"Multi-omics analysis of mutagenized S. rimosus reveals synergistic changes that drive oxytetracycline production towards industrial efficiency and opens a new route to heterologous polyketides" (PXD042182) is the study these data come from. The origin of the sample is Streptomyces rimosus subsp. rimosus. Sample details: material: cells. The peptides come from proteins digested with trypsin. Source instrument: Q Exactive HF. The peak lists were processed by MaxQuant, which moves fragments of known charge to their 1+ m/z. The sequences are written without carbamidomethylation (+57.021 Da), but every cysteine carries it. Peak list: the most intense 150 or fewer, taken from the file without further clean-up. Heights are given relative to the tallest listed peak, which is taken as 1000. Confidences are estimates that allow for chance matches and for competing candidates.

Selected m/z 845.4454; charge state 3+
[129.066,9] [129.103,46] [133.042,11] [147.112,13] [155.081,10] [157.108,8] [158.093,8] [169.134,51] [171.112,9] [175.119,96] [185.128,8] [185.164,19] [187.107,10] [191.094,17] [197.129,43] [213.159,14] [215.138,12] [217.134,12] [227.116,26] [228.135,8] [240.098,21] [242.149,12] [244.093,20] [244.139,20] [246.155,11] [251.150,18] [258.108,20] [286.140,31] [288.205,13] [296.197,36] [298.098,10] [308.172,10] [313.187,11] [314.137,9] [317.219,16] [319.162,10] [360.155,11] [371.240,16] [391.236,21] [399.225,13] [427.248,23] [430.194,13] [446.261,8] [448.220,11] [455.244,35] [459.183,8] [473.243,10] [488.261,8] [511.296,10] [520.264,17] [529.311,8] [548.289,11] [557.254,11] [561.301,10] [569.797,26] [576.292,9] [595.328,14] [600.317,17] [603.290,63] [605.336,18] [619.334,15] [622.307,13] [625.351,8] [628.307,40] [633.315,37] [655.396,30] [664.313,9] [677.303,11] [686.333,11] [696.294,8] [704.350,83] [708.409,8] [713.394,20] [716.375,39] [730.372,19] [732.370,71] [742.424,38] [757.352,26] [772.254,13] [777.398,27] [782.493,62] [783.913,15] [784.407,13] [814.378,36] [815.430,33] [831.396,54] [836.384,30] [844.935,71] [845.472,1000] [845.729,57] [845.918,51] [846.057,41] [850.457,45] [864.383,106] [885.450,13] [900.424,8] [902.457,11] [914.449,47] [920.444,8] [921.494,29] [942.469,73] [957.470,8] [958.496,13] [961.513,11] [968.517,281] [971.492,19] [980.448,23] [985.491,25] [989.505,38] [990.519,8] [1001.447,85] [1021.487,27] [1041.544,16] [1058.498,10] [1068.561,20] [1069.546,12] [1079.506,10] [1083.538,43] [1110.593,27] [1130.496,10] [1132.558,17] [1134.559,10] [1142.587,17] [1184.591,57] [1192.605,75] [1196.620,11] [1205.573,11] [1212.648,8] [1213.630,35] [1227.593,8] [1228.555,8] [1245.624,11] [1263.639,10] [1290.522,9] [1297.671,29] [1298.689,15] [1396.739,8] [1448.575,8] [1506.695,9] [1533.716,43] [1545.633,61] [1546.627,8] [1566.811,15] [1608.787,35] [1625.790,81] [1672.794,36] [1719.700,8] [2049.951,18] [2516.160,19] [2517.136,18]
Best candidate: LREGGDEGKPVVLTDPESPAGAAIR
Confidence: almost certain
Next best: none close
Elemental formula: C108H180N32O38; Matched intensity: 21%; Cleavages seen: 15 of 24; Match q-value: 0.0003; Protein's organism: Streptomyces rimosus; Neutral mass: 2533.314 Da; Residues whose order the peaks leave open: L1-E3, G4-D6, P16-E17, P19-A23
Peak assignments: y1-H2O at 157.108, y1-NH3 at 158.093, y1 at 175.119, EGG internal at 244.093, y2 at 288.205, PVV internal at 296.197, GAAI internal at 313.187, TDP internal at 314.137, a3 at 371.240, DEGK internal at 430.194, b10++ at 520.264, b11++ at 569.797, b12++ at 619.334, b6 at 628.307, y7 at 655.396, y8 at 742.424, b7 at 757.352, b15++ at 783.913, b8 at 814.378, b9 at 942.469, y10 at 968.517, y22++ at 1068.561, y11 at 1083.538, y12 at 1184.591, y13 at 1297.671, y14 at 1396.739, b15 at 1566.811